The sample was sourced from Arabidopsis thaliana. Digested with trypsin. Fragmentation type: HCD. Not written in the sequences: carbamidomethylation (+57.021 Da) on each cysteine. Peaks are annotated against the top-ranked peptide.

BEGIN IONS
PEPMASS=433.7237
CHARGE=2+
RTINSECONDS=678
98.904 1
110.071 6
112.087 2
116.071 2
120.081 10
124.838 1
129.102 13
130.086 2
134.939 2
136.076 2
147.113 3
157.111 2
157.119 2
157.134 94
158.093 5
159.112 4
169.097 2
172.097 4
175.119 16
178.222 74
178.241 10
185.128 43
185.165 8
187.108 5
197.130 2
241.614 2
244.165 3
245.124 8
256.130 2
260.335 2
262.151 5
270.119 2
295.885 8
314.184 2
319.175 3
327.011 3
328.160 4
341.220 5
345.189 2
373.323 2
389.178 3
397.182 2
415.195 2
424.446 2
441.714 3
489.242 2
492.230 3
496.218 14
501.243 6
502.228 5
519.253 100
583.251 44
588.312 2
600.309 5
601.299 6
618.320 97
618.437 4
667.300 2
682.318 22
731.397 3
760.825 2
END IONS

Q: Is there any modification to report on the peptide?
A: Yes. To be listed: oxidation on M6.

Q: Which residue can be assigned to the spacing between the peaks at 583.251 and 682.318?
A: Taking the difference yields 99.067, in agreement with valine (V), residue mass 99.068.

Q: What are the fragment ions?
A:
| m/z | ion |
|---|---|
| 175.119 | y(1) +R |
| 262.151 | y(2) +S |
| 496.218 | y(4) +SM[+15.9949] |
| 583.251 | y(5) +S |
| 682.318 | y(6) +V |
| 185.128 | b(2) +AL |
| 158.093 | y(1)-NH3 |
| 245.124 | y(2)-NH3 |
| 345.189 | y(3)-CH4SO |
| 519.253 | y(5)-CH4SO |
| 618.320 | y(6)-CH4SO |
| 157.134 | a(2) |
| 112.087 | Imm-R-NH3 |

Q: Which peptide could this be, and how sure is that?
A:
* ALVSSM[+15.9949]SR | 0.98

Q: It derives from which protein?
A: Calcineurin-binding protein 1 (CABIN1, F4JV59), residues 1534 to 1541; number of other genes with the same peptide: 3.

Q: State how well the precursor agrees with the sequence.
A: The deviation from the calculated m/z of 433.7237 is +0.1 ppm.

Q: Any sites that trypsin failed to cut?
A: None were missed.

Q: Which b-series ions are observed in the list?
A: b2.